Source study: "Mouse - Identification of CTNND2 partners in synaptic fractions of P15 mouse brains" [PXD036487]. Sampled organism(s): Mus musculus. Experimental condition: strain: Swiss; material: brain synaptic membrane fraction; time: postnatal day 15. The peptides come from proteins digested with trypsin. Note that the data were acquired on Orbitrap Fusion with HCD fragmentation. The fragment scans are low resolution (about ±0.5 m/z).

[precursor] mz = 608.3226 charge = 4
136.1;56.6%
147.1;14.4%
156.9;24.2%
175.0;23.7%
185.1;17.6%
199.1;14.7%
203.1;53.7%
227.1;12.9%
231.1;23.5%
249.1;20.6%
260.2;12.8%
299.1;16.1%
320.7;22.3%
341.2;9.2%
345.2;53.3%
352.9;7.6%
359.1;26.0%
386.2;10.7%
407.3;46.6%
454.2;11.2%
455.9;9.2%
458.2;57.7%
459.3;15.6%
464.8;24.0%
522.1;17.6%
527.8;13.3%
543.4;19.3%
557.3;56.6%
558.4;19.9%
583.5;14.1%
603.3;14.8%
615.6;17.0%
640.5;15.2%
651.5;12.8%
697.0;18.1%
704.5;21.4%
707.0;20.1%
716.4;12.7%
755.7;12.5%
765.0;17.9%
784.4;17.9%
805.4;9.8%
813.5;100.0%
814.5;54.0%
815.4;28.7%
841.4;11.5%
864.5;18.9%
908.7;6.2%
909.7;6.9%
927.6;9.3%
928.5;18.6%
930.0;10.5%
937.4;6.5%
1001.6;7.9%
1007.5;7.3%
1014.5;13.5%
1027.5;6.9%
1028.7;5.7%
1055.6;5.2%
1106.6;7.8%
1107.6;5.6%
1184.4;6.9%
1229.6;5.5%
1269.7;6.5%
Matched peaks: 345.2 y3, 458.2 y4, 557.3 y5, 704.5 y6, 352.9 y6++, 784.4 y14++, 841.4 y15++, 231.1 b2, 359.1 b3, 522.1 b4, 543.4 b14+++, 937.4 b16++, 1027.5 y18-H2O++, 341.2 b3-H2O, 805.4 b14-H2O++, 928.5 b16-H2O++, 203.1 a2, 136.1 imm Y, 459.3 y4 13C, 558.4 y5 13C
Best hit: TEQYVELHKGEVVDVM[+15.9949]VIGRL [confident]
Modified residues: oxidation on M16
Monoisotopic mass: 2429.2624 Da
Error: -0.5 ppm
Cleavages seen: 10 of 20
Protein: Gephyrin (Gphn, Q8BUV3)
Location: 749-769
Precursor neutral mass: 2429.261 Da
Stretches of unproven order: T1-E2, V5-E6, H8-D14, G19-L21